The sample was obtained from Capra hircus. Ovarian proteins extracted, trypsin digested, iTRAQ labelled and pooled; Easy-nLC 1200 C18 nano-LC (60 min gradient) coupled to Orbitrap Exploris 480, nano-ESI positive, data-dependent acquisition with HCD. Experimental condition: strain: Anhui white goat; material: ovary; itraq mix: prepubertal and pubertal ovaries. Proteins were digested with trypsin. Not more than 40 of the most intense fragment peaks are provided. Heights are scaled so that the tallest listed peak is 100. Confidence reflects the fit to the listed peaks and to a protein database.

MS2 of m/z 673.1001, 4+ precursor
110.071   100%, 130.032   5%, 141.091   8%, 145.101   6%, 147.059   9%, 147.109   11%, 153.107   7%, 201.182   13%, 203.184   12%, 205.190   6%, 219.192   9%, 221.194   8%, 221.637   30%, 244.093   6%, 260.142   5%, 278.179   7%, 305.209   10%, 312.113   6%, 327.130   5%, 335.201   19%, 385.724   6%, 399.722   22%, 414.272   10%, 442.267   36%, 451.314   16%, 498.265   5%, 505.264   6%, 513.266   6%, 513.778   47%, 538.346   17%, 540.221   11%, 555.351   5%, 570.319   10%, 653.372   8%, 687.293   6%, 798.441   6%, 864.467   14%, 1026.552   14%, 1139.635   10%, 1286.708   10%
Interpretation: [+304.2054]-HLNEIDLFHC[+71.0371]IDPNDSK[+304.2054] (moderate)
Neutral mass: 2688.371 Da
Ions assigned: immonium H = 110.07, b1++ = 221.64, int(NE) = 244.09, b2++ = 278.18, cleaved tag = 305.21, int(HC[+71.0371]) = 312.11, int(DPN) = 327.13, b3++ = 335.20, b4++ = 399.72, a1 = 414.27, b1 = 442.27, y1 = 451.31, b6-NH3++ = 505.26, b6++ = 513.78, y2 = 538.35, int(HC[+71.0371]ID) = 540.22, b2 = 555.35, b7++ = 570.32, y3 = 653.37, b4 = 798.44, y5 = 864.47, b6 = 1026.55, b7 = 1139.64, b8 = 1286.71